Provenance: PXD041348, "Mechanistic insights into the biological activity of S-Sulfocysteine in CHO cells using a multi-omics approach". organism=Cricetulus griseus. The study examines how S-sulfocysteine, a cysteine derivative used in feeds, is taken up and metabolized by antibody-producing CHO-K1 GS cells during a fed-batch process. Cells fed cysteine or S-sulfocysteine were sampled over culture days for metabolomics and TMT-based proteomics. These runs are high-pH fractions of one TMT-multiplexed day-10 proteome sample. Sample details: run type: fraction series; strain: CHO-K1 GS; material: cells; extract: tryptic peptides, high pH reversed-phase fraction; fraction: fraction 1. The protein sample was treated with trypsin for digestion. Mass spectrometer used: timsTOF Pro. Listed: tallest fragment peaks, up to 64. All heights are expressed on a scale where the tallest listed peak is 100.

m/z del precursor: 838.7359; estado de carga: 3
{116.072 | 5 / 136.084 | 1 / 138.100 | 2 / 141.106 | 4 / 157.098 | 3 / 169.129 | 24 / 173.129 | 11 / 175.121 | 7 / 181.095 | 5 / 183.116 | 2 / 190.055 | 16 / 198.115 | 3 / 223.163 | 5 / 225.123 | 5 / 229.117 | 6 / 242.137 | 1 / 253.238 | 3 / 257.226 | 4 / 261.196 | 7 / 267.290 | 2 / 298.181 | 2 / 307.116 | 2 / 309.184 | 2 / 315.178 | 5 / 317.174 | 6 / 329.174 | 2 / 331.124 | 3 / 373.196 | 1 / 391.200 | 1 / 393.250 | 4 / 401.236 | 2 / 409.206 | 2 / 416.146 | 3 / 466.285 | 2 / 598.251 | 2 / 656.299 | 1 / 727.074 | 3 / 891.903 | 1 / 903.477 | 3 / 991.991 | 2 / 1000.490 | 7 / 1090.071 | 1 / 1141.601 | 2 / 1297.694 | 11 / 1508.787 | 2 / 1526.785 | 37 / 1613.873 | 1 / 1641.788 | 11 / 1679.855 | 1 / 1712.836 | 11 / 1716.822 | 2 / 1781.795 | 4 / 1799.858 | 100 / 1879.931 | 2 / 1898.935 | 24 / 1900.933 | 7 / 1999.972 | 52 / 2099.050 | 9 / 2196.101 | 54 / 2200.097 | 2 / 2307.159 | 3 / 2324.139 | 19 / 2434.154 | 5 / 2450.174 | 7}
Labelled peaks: 175.121 y_1, 1141.601 y_12, 1297.694 y_13, 1526.785 y_16, 1641.788 y_17, 1712.836 y_18, 1799.858 y_19, 1898.935 y_20, 1999.972 y_21, 1000.490 y_21^2, 2099.050 y_22, 2196.101 y_23, 190.055 b_1, 416.146 b_3, 991.991 y_21-NH3^2, 2307.159 y_24-H2O, 598.251 b_5-H2O, 331.124 internal SADG
Call: (+42.01)-M(+15.99)EPVTVSADGGDRPAAPSGLSASQR (very high)
Modified residues: acetylation on the N-terminus and oxidation on M1 | Formula: C102H168N32O40S | Error: +1.7 ppm | Intensity explained: 65% | Backbone bonds with an ion: 12 of 24 | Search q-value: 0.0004 | Observed mass: 2513.186 Da